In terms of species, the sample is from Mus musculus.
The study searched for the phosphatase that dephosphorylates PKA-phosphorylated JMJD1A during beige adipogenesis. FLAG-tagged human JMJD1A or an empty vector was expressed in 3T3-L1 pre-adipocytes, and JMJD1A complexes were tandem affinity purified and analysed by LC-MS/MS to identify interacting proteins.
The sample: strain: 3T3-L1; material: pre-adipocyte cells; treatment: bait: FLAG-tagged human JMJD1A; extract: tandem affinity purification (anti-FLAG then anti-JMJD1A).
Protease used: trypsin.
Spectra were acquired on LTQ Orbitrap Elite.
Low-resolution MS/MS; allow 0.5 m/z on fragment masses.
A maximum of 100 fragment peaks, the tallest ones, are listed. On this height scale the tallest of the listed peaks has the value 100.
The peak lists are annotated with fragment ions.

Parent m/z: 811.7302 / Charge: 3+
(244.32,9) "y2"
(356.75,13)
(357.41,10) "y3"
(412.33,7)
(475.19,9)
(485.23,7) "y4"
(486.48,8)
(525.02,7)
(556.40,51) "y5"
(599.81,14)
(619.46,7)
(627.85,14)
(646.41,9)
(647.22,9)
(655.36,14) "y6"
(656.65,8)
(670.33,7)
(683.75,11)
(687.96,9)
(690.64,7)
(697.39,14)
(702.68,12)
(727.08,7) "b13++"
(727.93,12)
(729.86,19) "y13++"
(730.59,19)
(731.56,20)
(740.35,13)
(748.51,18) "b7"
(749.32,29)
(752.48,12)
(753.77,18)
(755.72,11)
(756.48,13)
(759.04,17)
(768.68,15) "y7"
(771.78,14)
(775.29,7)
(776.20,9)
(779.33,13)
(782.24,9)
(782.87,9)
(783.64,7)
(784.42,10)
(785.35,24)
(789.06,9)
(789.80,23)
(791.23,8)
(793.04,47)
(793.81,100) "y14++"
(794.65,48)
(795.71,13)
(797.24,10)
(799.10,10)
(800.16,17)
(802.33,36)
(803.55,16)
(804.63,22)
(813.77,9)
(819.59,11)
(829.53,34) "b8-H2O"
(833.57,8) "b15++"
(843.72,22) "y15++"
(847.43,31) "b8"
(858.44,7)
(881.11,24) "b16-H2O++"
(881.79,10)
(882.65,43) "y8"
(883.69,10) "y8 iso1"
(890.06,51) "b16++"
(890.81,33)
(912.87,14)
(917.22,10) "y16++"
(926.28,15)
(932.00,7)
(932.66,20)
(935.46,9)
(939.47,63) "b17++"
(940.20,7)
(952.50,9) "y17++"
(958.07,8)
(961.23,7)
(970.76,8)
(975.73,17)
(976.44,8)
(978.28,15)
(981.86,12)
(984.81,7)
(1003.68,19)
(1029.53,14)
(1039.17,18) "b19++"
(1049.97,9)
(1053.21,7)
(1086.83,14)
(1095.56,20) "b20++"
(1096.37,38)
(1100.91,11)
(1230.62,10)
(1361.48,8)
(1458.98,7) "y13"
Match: QQSGEAFVQDDSC[+57.0215]VNIVAQLPK [very strong, 99%]
PTMs: carbamidomethylation on C13
Elemental formula: C103H165N29O37S
Monoisotopic mass: 2432.1642 Da
Precursor mass error: +1.9 ppm
Intensity explained: 36%
Bonds covered: 13 of 21
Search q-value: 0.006
Protein match: Lysine-specific demethylase 3A (Kdm3a, Q6PCM1)
Position in protein: 524-545
Precursor neutral mass: 2432.169 Da
Order not shown by the fragments: Q1-E5, D10-C13, P21-K22